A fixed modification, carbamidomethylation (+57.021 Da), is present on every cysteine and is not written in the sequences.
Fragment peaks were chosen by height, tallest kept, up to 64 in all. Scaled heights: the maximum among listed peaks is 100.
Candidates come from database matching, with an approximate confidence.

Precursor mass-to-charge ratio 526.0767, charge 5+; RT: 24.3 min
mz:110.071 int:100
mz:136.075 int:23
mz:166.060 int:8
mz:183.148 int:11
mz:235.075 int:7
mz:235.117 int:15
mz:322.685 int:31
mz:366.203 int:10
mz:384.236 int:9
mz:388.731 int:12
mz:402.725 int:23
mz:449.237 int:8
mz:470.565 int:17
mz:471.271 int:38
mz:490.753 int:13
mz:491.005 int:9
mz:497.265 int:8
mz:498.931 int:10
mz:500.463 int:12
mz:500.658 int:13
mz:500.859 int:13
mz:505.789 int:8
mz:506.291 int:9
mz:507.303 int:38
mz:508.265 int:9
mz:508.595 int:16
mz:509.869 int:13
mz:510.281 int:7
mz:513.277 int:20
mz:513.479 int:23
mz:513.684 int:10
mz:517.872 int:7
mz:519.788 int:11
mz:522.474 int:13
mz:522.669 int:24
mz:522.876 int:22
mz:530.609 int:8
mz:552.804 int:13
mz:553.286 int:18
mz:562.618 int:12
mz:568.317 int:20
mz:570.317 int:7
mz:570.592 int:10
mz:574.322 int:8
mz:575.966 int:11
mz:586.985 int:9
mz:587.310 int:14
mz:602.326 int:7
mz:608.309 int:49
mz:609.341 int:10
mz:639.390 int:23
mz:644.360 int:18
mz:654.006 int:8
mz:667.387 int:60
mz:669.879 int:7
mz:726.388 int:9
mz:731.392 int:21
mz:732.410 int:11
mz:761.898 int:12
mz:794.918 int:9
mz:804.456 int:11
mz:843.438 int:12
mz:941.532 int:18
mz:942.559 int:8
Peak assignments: {"507.303": "y4", "644.360": "y5 +H", "322.685": "y5 2+", "731.392": "y6 +S", "366.203": "y6 2+", "941.532": "y8 +PL", "471.271": "y8 2+", "552.804": "y9 2+ +Y", "609.341": "y10 2+ +L", "726.388": "y12 2+ +SM(+15.99)", "794.918": "y13 2+ +H", "575.966": "y14 3+ +H", "608.309": "y15 3+ +P", "654.006": "y16 3+ +H", "384.236": "b3 +NRL", "568.317": "b5 +PS", "667.387": "b6 +V", "804.456": "b7 +H", "402.725": "b7 2+", "519.788": "b9 2+ +PH", "470.565": "b12 3+ +HSM(+15.99)", "761.898": "b13 2+ +L", "508.265": "b13 3+", "562.618": "b14 3+ +Y", "513.277": "parent-CH4SO 5+", "522.474": "parent-H2O 5+", "522.669": "parent-NH3 5+", "235.075": "int. SM(+15.99)", "235.117": "int. HP", "110.071": "Imm-H", "136.075": "Imm-Y", "508.595": "b13 3+ iso1", "513.479": "parent-CH4SO 5+ iso1"}
Leading candidate: NRLPSVHPHHSM(+15.99)LYPLSHGFRK 99%
Formula: C118H180N38O29S
Calculated mass: 2625.3499 Da
Backbone bonds with an ion: 13 of 21
Neutral mass: 2625.347 Da

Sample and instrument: Sample species: Homo sapiens. The enzyme used for digestion was trypsin. Acquired with HCD fragmentation.